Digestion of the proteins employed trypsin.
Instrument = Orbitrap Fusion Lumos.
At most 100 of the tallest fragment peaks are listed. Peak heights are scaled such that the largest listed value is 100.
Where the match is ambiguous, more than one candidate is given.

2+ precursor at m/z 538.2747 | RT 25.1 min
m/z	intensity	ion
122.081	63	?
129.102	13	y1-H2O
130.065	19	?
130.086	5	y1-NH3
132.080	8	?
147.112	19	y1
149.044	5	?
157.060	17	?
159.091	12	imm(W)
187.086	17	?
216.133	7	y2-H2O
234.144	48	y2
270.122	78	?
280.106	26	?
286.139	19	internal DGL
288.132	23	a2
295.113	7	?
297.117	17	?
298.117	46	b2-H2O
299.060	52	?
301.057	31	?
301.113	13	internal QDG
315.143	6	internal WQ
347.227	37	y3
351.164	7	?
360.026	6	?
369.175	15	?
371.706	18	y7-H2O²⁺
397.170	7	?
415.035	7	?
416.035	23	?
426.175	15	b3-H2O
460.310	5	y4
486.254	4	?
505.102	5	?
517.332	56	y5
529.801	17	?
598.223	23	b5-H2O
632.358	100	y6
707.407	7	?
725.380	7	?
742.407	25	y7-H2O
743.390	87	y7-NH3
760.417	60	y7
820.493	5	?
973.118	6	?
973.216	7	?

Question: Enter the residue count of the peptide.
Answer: It contains 9 residues.

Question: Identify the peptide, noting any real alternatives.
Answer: EWQDGLLSK
Chance of being right: 0.99

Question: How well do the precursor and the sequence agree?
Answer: +0.3 ppm, based on a calculated m/z of 538.2746.

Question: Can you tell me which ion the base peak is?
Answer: Identity of m/z 632.358: y6 - the last 6 residues (DGLLSK), charge 1+.